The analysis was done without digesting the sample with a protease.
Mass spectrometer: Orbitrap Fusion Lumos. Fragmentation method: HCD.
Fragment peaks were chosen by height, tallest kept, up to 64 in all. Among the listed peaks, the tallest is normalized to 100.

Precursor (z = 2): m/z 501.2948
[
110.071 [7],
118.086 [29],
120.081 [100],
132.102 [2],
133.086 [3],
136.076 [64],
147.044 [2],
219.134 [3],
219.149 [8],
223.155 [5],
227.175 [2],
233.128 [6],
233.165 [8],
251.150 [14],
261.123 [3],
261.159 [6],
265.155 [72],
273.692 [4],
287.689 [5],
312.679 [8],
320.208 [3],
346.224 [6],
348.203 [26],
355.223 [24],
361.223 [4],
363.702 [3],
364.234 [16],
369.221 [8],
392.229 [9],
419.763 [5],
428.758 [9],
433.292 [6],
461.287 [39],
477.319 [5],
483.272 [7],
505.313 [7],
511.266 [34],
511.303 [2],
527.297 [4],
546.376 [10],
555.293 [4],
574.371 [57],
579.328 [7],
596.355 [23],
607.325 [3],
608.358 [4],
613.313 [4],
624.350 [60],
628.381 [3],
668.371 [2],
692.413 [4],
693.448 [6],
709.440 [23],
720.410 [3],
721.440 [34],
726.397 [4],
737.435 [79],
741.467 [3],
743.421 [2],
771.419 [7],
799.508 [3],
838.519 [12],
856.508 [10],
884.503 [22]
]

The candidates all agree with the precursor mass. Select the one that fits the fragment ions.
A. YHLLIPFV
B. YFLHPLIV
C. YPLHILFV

C, that is, YPLHILFV. Matched ions (b and y): 8 for A, 6 for B and 13 for C.

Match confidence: 0.99
Labelled peaks: 120.081: imm F; 737.435: b6; 265.155: y2; 136.076: imm Y; 624.350: b5; 574.371: internal-PLHIL; 461.287: internal-PLHI; 511.266: b4; 721.440: internal-PLHILF; 118.086: y1; 348.203: internal-PLH; 596.355: a5; 709.440: a6; 884.503: b7; 364.234: internal-LHI; 251.150: internal-LH; 838.519: y7; 856.508: a7; 369.221: b6++; 312.679: b5++; 233.165: internal-LF-CO; 110.071: imm H; 483.272: a4; 261.159: internal-LF; 233.128: a2; 419.763: y7++; 477.319: internal-LHIL; 223.155: internal-LH-CO; 628.381: y5; 741.467: y6; 261.123: b2; 511.303: internal-HILF; 227.175: internal-IL